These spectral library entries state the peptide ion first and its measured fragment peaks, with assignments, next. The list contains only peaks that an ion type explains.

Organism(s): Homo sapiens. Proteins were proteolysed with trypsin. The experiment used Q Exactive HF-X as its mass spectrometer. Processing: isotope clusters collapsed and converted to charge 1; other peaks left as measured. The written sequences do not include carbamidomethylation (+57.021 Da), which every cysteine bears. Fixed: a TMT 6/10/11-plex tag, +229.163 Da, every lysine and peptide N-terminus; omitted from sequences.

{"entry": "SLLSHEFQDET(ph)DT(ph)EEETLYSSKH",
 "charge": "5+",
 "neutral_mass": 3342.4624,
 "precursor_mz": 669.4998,
 "ions": [[101.071, 4.10, "imm Q"], [102.055, 35.84, "imm E"], [110.072, 68.16, "imm H"], [120.081, 11.53, "imm F"], [136.076, 32.30, "imm Y"], [156.077, 56.93, "y1"], [187.145, 11.60, "TL-CO internal"], [213.088, 21.31, "ET-H2O internal"], [215.140, 7.10, "TL internal"], [230.171, 31.98, "cleaved tag"], [231.098, 8.92, "ET internal"], [241.083, 11.29, "EE-H2O internal"], [244.094, 4.06, "QD internal"], [259.093, 9.01, "EE internal"], [267.110, 3.97, "HE internal"], [276.135, 5.15, "FQ internal"], [317.203, 5.34, "b1"], [342.130, 18.85, "EET-H2O internal"], [360.141, 6.10, "EET internal"], [391.162, 3.78, "FQD internal"], [402.292, 3.43, "a2"], [427.289, 3.29, "SK-H2O internal"], [430.287, 19.78, "b2"], [445.299, 7.68, "SK internal"], [513.336, 17.03, "y2"], [514.317, 4.07, "SSK-H2O internal"], [532.331, 11.02, "SSK internal"], [543.372, 26.93, "b3"], [600.368, 33.06, "y3"], [612.394, 12.02, "b4-H2O"], [630.404, 49.56, "b4"], [687.401, 84.23, "y4"], [695.395, 12.46, "YSSK internal"], [739.468, 23.67, "a5"], [749.453, 18.51, "b5-H2O"], [767.463, 47.90, "b5"], [832.454, 7.28, "y5-H2O"], [850.464, 90.38, "y5"], [868.512, 17.05, "a6"], [896.506, 100.00, "b6"], [963.549, 28.69, "y6"], [1015.581, 9.77, "a7"], [1043.575, 45.51, "b7"], [1064.597, 29.42, "y7"], [1143.638, 6.15, "a8"], [1171.634, 33.89, "b8"], [1175.629, 14.64, "y8-H2O"], [1193.640, 22.38, "y8"], [1268.643, 16.66, "b9-H2O"], [1286.662, 70.85, "b9"], [1304.673, 8.72, "y9-H2O"], [1322.682, 17.50, "y9"], [1387.707, 3.51, "a10"], [1397.688, 6.25, "b10-H2O"], [1415.706, 18.65, "b10"], [1433.718, 6.20, "y10-H2O"], [1451.726, 5.36, "y10"], [1498.743, 11.88, "b11-H3PO4"], [1534.764, 9.19, "y11-H3PO4"], [1613.771, 20.68, "b12-H3PO4"]]}
ID confidence: very high